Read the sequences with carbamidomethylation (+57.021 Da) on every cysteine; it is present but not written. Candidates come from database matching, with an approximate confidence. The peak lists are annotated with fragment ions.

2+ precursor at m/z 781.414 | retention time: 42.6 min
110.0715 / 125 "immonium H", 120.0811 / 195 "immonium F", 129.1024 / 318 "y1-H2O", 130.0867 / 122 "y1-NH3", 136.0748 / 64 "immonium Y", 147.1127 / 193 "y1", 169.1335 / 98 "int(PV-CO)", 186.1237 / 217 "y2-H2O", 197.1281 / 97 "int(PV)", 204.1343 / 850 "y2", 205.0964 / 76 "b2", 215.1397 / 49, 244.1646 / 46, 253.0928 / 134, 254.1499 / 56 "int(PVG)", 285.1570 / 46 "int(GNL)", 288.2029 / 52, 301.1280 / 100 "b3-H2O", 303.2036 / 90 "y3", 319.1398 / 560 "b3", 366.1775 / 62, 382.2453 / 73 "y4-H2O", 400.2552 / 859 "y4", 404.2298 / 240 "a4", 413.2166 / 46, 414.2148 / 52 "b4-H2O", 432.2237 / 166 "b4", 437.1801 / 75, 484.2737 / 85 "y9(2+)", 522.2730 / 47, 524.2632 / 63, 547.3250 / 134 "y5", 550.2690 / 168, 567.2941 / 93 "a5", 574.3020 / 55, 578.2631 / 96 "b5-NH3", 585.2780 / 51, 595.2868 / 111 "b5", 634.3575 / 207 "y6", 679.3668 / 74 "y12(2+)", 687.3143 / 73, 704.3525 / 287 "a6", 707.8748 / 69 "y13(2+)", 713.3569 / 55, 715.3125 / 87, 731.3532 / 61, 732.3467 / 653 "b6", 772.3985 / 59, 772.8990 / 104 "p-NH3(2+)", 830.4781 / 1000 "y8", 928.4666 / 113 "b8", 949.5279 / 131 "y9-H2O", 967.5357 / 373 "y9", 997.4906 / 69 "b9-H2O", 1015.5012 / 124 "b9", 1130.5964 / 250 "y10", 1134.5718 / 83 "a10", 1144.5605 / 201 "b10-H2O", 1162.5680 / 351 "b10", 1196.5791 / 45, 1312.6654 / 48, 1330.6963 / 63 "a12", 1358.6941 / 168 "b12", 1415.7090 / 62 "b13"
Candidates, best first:
#1 FGNLYHPVSFPVGK (0.99)
Modified residues: none; Elemental formula: C76H108N18O18; Protein: Fatty acid synthase (PSYICH_LOCUS15116, A0A9P0DBQ1); Protein positions: 826-839; Taxon: Psylliodes chrysocephalus

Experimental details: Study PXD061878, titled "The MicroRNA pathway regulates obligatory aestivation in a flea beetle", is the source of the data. In terms of species, the sample is from Psylliodes chrysocephalus. Recorded for this sample: material: whole body, adult females (pool of 4). Enzyme used for proteolysis: trypsin. Data were collected with HCD fragmentation on Q Exactive.